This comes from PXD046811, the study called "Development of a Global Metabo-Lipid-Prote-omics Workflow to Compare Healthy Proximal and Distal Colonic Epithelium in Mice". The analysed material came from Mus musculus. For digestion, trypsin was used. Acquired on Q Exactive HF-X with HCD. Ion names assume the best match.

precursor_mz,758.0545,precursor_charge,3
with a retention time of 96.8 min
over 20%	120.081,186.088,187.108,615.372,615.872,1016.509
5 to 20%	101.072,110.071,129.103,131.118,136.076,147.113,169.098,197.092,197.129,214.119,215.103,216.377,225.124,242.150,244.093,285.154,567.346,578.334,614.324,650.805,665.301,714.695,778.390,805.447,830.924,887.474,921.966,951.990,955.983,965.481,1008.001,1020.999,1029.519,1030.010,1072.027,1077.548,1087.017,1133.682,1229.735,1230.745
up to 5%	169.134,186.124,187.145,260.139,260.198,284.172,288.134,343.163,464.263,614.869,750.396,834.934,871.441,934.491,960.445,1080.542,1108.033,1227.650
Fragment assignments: 187.108 is a2+, 120.081 is immonium F, 215.103 is b2+, 1029.519 is y18++, 147.113 is y1+, 129.103 is y1-H2O+, 955.983 is y17++, 110.071 is immonium H, 197.092 is b2-H2O+, 101.072 is immonium Q, 665.301 is y12++, 1020.999 is y18-NH3++, 778.390 is y14++, 284.172 is y2+, 834.934 is y15++
First choice: DVFNQLLIHAAMTC[Carbamidomethyl]TSSVHK
Confidence in the match: favoured
Measured neutral mass: 2271.142 Da